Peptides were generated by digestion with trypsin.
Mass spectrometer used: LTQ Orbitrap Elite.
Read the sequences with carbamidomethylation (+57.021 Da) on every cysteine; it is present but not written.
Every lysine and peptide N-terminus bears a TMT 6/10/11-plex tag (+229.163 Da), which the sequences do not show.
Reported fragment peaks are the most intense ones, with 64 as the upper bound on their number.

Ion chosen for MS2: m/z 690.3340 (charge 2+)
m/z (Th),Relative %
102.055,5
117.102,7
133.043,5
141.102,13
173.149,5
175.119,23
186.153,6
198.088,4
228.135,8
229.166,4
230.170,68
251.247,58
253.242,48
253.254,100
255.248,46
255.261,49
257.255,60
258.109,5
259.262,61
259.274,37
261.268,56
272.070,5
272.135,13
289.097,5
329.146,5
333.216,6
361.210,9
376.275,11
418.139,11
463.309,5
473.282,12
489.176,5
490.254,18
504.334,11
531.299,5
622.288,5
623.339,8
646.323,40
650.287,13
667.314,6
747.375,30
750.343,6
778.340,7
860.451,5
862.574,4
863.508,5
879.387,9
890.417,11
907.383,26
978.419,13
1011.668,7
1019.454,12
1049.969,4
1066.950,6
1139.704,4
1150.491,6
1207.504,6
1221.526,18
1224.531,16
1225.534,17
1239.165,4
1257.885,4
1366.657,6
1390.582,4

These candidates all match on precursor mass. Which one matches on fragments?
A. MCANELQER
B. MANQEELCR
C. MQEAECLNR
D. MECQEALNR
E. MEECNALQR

Answer: D

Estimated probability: 0.99
Peaks accounted for: 102.055 immonium E; 133.043 immonium C(cam); 175.119 y1; 230.170 intact tag; 272.135 y2-NH3; 333.216 a1; 361.210 b1; 473.282 y4; 490.254 b2; 622.288 a3; 650.287 b3; 750.343 a4; 778.340 b4; 879.387 a5; 890.417 y7; 907.383 b5; 978.419 b6; 1019.454 y8